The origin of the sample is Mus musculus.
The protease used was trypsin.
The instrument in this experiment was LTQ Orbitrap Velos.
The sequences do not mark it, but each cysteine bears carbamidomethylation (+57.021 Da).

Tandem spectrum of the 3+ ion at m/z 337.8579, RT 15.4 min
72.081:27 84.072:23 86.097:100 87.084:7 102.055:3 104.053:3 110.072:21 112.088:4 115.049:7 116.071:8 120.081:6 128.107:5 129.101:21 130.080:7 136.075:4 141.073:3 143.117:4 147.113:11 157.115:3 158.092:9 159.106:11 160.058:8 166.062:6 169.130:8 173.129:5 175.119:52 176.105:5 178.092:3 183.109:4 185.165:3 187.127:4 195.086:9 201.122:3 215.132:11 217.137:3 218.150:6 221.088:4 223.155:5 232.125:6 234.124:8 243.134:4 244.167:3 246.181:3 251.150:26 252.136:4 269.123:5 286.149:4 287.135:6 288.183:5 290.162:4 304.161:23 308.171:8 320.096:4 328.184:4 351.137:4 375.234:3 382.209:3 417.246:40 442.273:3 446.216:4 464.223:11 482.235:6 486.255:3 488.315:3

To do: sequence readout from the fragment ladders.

Precursor m/z 337.8579, charge 3+, neutral mass 1010.552 Da.

Start at 19.018 (water plus a proton) and follow the y series from the C-terminus:
y1 175.119: +156.101 = R
y2 304.161: +129.042 = E
y3 417.246: +113.085 = L/I
Step from the final y ion to the whole peptide (MH+): 594.31 = an open gap

b ladder from the N-terminus, baseline proton = 1.007:
b2 251.150: +250.143 = a gap that fits H + L/I (order open)
b3 308.171: +57.021 = G
b5 482.235: +174.064 = a mass that would fit S + S

Across the two ladders, b 482.235 to the complement of y 417.246: 113.09 = L/I

Result: <gap 250.143>G<gap 174.064>LLER, incomplete where a mass is shown. Read L as L or I.

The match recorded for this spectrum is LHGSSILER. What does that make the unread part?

250.143: LH, 250.143 by calculation
174.064: SS, 174.064 by calculation
Peptide mass: 1010.551 Da (calculated).

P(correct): 99%
Interpreted peaks: imm(L/I) 86.097, y1+ 175.119, y3+ 417.246, b2+ 251.150, y2+ 304.161, imm(H) 110.072, b5-H2O+ 464.223, int HG 195.086, y1-NH3+ 158.092, b3+ 308.171, y2-NH3+ 287.135, b5+ 482.235, a2+ 223.155, int SI-CO 173.129, y2-H2O+ 286.149, int LE 243.134, b3-H2O+ 290.162, imm(R-NH3) 112.088, imm(E) 102.055, int SI 201.122